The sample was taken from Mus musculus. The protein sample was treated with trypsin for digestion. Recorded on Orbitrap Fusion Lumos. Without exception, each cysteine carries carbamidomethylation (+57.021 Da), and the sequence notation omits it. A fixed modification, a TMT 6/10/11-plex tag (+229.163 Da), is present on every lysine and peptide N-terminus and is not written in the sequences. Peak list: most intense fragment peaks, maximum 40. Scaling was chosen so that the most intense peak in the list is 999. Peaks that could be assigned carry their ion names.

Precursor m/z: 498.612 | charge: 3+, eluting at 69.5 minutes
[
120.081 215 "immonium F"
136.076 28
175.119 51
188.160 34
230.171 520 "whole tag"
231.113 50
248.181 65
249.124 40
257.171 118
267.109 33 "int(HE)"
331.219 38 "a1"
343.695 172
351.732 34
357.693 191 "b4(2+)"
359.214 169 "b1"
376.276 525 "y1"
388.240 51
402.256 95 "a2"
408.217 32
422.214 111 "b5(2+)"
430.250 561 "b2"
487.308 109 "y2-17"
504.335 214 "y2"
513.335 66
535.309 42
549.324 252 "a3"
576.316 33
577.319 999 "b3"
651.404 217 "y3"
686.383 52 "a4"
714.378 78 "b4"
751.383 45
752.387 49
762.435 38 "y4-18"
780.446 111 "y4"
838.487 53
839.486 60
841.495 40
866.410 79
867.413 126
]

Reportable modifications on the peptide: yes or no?
None to report.

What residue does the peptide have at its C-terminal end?
That is lysine (K).

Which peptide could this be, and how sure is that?
1) EAFHEFQK (99%)

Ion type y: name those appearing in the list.
y1, y2, y3 and y4.

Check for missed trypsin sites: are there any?
Zero missed sites.

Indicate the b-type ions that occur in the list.
b1, b2, b3, b4 and b5.

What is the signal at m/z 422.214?
m/z 422.214 is due to b5(2+), that is, the first 5 residues (EAFHE), charge 2+.